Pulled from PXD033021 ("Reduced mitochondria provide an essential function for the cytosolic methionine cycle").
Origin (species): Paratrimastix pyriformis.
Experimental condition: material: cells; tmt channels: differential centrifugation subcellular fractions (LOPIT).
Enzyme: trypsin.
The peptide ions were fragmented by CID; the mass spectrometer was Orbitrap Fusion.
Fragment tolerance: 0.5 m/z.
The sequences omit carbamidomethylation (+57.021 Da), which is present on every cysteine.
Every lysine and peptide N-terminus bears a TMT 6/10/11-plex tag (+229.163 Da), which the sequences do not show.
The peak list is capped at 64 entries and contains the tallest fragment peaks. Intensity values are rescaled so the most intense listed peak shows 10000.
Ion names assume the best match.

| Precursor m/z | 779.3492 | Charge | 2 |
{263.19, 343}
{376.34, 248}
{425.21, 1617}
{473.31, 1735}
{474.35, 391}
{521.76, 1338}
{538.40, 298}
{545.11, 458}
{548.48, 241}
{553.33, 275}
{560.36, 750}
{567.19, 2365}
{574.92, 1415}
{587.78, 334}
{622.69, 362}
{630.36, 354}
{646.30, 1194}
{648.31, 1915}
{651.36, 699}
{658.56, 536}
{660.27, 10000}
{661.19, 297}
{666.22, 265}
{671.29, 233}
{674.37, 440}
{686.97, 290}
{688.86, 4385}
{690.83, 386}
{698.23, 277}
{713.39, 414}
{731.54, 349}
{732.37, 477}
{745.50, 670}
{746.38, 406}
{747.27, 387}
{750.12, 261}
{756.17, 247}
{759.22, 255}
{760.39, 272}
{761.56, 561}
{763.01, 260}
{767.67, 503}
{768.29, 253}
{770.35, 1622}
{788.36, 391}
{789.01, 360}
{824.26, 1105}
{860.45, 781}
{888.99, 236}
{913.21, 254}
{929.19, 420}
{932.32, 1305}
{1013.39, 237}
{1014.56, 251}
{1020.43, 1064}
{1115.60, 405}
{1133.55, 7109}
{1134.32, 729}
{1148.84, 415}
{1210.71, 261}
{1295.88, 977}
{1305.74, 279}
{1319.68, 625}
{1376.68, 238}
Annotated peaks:
| m/z | ion |
|---|---|
| 425.21 | y3 |
| 538.40 | y4 |
| 646.30 | a3 |
| 674.37 | b3 |
| 698.23 | y5 |
| 745.50 | b4 |
| 746.38 | b4 iso1 |
| 770.35 | prec-H2O++ |
| 860.45 | b5 |
| 1013.39 | y8 |
| 1020.43 | b6 |
| 1115.60 | b7-H2O |
| 1133.55 | b7 |
| 1319.68 | b8 |
| 1376.68 | b9 |
Rank 1: EWEADCLWGY (secure)
Monoisotopic mass: 1556.6809 Da
Error: +1.9 ppm
Share of listed intensity explained: 29%
Bond coverage: 8 of 9
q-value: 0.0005
Protein match: Glucosamine-6-phosphate deaminase (PAPYR_5649, A0ABQ8UHG3)
Protein positions: 609-618
Precursor neutral mass: 1556.684 Da
Termini: one end was not made by the enzyme